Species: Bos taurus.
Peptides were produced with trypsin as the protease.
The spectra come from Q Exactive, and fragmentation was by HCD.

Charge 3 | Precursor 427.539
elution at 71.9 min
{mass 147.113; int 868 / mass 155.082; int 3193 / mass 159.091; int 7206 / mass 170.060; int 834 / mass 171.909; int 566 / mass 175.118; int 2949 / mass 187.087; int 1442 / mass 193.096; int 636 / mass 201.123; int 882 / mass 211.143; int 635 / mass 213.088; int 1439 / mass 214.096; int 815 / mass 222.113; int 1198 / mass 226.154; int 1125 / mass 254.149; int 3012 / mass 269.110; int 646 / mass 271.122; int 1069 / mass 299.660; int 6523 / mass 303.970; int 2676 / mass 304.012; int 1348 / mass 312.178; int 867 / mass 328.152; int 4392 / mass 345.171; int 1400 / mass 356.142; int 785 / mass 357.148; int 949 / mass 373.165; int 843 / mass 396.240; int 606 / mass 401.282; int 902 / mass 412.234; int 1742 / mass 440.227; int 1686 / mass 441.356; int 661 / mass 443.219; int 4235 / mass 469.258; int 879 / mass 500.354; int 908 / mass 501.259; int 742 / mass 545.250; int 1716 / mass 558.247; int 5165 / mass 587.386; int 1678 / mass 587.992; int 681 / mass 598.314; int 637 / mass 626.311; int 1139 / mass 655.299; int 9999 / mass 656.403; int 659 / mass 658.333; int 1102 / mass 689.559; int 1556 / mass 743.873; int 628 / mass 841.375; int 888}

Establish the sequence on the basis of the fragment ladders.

Precursor at m/z 427.539 and 3+, hence neutral mass 1279.595 Da.

y-ion series, C-terminus onward, starting at 19.018 (water plus a proton):
y1 175.118: +156.100 = R
y2 312.178: +137.060 = H
y3 443.219: +131.041 = M
y4 558.247: +115.028 = D
y5 655.299: +97.052 = P
y6 841.375: +186.076 = W
Final y -> MH+: 439.23 = residues left unassigned

b ladder, read from the N-terminal end, beginning with a proton (1.007):
b2 155.082: +154.075 = possibly G + P (order not shown)
b3 254.149: +99.067 = V
b4 440.227: +186.078 = W
b5 626.311: +186.084 = W

From these steps alone: {154.075}VWWPDMHR.

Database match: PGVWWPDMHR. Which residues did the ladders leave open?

- PG: calculated 154.074, observed 154.075
Total: 1279.592 Da calculated, 1279.595 Da from the precursor.

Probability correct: 99%
Peak labels:
  655.299 y5
  159.091 W immonium
  558.247 y4
  328.152 y5^2+
  443.219 y3
  155.082 b2
  254.149 b3
  175.118 y1
  412.234 a4
  440.227 b4
  213.088 int. PD
  345.171 int. WW-CO
  222.113 y3^2+
  626.311 b5
  226.154 a3
  841.375 y6
  312.178 y2
  373.165 int. WW
  598.314 a5